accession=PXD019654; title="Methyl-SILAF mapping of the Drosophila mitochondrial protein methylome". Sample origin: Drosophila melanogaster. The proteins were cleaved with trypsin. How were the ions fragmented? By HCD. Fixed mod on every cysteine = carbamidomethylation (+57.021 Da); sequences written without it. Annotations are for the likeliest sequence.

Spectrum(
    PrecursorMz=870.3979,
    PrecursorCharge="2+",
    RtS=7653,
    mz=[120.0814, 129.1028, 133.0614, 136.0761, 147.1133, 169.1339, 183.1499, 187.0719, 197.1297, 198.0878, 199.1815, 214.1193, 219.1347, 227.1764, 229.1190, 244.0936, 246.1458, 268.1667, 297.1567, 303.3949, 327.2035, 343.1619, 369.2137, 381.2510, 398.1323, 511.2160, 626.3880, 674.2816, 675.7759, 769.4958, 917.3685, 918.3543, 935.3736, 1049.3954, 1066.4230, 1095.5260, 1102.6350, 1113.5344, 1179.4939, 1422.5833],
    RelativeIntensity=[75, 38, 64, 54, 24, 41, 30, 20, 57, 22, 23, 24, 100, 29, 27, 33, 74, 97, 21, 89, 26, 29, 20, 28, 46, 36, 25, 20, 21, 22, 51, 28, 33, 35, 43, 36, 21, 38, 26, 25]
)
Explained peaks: 219.1347 [y2 +IS]; 187.0719 [b2 +EG]; 935.3736 [b8]; 1066.4230 [b9 +M]; 1179.4939 [b10 +I]; 1422.5833 [b13 +EGG]; 398.1323 [b4-H2O]; 511.2160 [b5-H2O]; 674.2816 [b6-H2O]; 917.3685 [b8-H2O]; 918.3543 [b8-NH3]; 1049.3954 [b9-NH3]; 214.1193 [int. GGV]; 244.0936 [int. EGG]; 327.2035 [int. GGVI]; 343.1619 [int. NDL]; 136.0761 [imm Y]
Peptide candidates:
- EGNDLYNEMIEGGVIS (confidence 0.90)
PTMs: none | Molecular formula: C73H114N18O29S | Calculated mass: 1738.7720 Da | Precursor mass error: +5.3 ppm | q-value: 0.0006 | Termini: one end was not made by the enzyme | Order not shown by the fragments: E1-G2, N3-E8, E11-G13, I15-S16